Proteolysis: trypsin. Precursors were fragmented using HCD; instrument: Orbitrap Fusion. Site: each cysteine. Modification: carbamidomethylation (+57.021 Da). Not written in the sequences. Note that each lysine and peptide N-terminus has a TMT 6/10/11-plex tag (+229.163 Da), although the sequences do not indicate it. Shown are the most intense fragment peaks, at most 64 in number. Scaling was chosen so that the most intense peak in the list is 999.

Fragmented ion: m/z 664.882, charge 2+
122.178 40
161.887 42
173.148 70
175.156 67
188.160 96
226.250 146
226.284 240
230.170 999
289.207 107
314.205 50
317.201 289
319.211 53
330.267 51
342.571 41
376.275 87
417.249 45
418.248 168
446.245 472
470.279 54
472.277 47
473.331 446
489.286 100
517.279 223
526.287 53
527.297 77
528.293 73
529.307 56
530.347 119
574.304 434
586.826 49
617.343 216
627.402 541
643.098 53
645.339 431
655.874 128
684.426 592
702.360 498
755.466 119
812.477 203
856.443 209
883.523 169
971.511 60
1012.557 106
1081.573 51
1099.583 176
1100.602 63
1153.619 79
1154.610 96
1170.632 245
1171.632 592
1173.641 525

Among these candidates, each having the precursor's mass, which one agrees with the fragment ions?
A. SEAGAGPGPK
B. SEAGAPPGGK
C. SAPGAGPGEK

A, which is SEAGAGPGPK. How many b and y ions does each candidate match? 16 for A, 11 for B and 3 for C.

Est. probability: 99%
Ions assigned:
- intact tag, 230.17
- a1, 289.21
- b1, 317.20
- y1, 376.28
- a2, 418.25
- b2, 446.25
- y2, 473.33
- a3, 489.29
- b3, 517.28
- y3, 530.35
- b4, 574.30
- a5, 617.34
- y4, 627.40
- b5, 645.34
- parent-H2O 2+, 655.87
- y5, 684.43
- b6, 702.36
- y6, 755.47
- y7, 812.48
- b8, 856.44
- y8, 883.52
- y9, 1012.56